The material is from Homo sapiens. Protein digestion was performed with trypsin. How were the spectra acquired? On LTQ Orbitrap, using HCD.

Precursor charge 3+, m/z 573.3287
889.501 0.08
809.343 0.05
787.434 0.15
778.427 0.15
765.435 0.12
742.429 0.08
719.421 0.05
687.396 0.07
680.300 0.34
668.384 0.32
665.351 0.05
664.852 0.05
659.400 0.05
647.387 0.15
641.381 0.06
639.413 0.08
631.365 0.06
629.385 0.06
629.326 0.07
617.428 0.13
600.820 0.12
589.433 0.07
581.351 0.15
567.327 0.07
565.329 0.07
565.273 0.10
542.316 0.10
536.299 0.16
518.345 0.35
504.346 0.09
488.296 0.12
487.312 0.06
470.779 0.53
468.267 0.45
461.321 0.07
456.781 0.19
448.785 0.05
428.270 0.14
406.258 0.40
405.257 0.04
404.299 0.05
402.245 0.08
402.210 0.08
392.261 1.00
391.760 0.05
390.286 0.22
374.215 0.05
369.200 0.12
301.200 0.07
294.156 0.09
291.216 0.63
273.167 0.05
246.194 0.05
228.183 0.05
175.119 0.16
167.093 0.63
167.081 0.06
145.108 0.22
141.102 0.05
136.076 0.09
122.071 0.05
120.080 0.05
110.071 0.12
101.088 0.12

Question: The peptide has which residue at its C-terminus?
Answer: K, lysine.

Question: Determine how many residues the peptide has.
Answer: 11 residues.

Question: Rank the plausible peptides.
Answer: [+144.1021]-SK[+144.1021]LH[+57.0215]EMEGAVK[+144.1021] (fairly high)

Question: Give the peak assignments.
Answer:
110.071	Imm-H
291.216	y1
390.286	y2
406.258	b4++
461.321	y3
470.779	b5++
487.312	b2-NH3
504.346	b2
518.345	y4
536.299	b6++
567.327	precursor-H2O+++
589.433	a3
600.820	b7++
617.428	b3
629.326	b8++
629.385	y5-H2O
647.387	y5
664.852	b9++
665.351	b9++ isotope
778.427	y6